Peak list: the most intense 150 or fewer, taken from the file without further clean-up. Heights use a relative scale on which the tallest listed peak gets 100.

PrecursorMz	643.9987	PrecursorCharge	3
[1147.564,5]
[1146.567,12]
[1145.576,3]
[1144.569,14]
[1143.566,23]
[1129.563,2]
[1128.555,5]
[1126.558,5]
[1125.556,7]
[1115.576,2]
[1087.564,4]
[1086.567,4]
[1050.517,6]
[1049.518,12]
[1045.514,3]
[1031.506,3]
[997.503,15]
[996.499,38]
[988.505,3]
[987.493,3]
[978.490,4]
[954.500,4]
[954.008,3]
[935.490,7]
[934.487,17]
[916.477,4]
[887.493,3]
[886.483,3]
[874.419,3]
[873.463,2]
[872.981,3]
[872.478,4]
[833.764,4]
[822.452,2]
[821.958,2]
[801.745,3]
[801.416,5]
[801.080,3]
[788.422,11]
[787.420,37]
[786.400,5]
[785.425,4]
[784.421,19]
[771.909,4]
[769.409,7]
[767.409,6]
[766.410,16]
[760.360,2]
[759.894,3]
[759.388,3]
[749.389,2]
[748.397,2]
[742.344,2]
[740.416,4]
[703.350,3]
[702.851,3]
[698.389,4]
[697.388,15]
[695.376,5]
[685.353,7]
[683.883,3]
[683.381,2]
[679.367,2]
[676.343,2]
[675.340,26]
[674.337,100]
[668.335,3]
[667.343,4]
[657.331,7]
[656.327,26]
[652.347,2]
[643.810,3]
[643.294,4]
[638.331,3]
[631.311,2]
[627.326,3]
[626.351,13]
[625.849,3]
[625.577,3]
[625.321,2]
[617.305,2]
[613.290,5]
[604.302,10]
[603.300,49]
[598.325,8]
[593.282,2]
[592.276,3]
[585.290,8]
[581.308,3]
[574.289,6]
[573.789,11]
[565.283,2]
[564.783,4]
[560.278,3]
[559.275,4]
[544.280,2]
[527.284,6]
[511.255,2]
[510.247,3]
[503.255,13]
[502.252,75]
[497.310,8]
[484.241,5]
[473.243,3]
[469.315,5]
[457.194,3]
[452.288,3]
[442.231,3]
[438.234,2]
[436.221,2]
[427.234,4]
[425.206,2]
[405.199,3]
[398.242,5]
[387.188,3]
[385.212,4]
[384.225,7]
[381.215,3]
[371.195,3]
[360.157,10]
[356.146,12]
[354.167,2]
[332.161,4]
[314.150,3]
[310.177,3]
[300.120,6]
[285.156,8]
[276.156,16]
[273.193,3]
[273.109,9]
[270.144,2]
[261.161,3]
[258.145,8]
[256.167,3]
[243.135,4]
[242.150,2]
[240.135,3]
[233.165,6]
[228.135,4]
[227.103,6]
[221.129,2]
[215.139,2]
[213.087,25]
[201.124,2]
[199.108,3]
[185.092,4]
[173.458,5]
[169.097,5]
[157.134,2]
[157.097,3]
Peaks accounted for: 276.16 y2 +EK; 405.20 y3 +E; 502.25 y4 +P; 603.30 y5 +T; 674.34 y6 +A; 787.42 y7 +L; 934.49 y8 +F; 1049.52 y9 +D; 1146.57 y10 +P; 573.79 y10^2; 617.31 y11^2 +S; 157.10 b2 +VG; 256.17 b3 +V; 384.23 b4 +Q; 497.31 b5 +L; 626.35 b6 +E; 697.39 b7 +A; 784.42 b8 +S; 996.50 b10 +PD; 1143.57 b11 +F; 258.15 y2-H2O; 387.19 y3-H2O; 484.24 y4-H2O; 585.29 y5-H2O; 656.33 y6-H2O; 769.41 y7-H2O; 385.21 y7-H2O^2; 916.48 y8-H2O; 1031.51 y9-H2O; 1128.56 y10-H2O; 564.78 y10-H2O^2; 766.41 b8-H2O; 978.49 b10-H2O; 1125.56 b11-H2O; 469.32 a5; 1115.58 a11; 185.09 internal-SP; 199.11 internal-TP; 213.09 internal-PD; 215.14 internal-LE-CO; 227.10 internal-PE; 228.14 internal-VQ; 233.17 internal-FL-CO; 242.15 internal-QL; 243.14 internal-LE; 261.16 internal-FL; 270.14 internal-ATP; 285.16 internal-GVQ; 300.12 internal-SPD; 356.15 internal-PEE; 360.16 internal-PDF; 371.20 internal-QLE; 398.24 internal-GVQL; 442.23 internal-QLEA; 457.19 internal-TPEE; 473.24 internal-PDFL; 544.28 internal-PDFLA; 503.26 y4 isotope; 565.28 y10-H2O^2 isotope; 574.29 y10^2 isotope; 604.30 y5 isotope; 657.33 y6-H2O isotope; 675.34 y6 isotope; 676.34 y6 2nd isotope; 698.39 b7 isotope; 767.41 b8-H2O isotope; 785.43 b8 isotope; 788.42 y7 isotope; 935.49 y8 isotope; 997.50 b10 isotope; 1050.52 y9 isotope; 1126.56 b11-H2O isotope; 1129.56 y10-H2O isotope; 1144.57 b11 isotope; 1145.58 b11 2nd isotope; 1147.56 y10 isotope
Leading candidate: VGVQLEASPDFLATPEEK 0.99
Mods: none
Calculated mass: 1928.9731 Da
Precursor mass error: +0.6 ppm
Backbone bonds with an ion: 15 of 17
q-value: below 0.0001
Source protein: Alpha-2-macroglobulin-P (A2m, Q6GQT1)
Position in protein: 824-841
Species: Mus musculus
Measured neutral mass: 1928.974 Da

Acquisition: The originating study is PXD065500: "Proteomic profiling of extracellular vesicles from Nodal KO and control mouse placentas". The sample was prepared from Mus musculus. Sample conditions: material: placental extracellular vesicles; time: embryonic day 10.5; extract: size exclusion chromatography EVs, gel band. Proteins were proteolysed with trypsin. Run on Orbitrap Fusion.